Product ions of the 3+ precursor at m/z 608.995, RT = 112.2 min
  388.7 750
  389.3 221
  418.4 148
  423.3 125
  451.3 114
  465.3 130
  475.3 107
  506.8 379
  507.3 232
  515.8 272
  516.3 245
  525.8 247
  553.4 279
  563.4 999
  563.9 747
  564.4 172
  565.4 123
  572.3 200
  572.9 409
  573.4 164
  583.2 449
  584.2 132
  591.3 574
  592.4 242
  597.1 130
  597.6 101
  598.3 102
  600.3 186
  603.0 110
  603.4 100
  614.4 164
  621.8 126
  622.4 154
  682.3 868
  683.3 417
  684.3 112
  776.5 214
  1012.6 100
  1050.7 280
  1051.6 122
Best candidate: (+304.21)-LPVWETIVC(+57.02)TM(+15.99)R
Estimated confidence: 0.99
Other possibilities: -
Modifications: a TMTpro tag on the N-terminus, carbamidomethylation on C9 and oxidation on M11; Bond coverage: 6 of 11; Protein match: AH receptor-interacting protein (AIP, O00170); Position in protein: 70-81; Protein's organism: Homo sapiens; Observed mass: 1823.963 Da
Annotated peaks: b7-H2O++ = 563.4 | y5 = 682.3 | y4 = 583.2 | y5 13C = 683.3 | b6-H2O++ = 506.8 | b6++ = 515.8 | y6-H2O++ = 389.3 | b7++ = 572.3 | b3 = 614.4 | b1 = 418.4 | y4 13C = 584.2 | b8++ = 621.8 | y3 = 423.3 | precursor-H2O+++ = 603.0 | b6-H2O = 1012.6

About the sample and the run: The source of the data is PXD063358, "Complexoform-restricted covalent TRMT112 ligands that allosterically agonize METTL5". Sample from Homo sapiens. Digestion was done with trypsin. Fragmented using CID. Fragment tolerance: 0.5 m/z.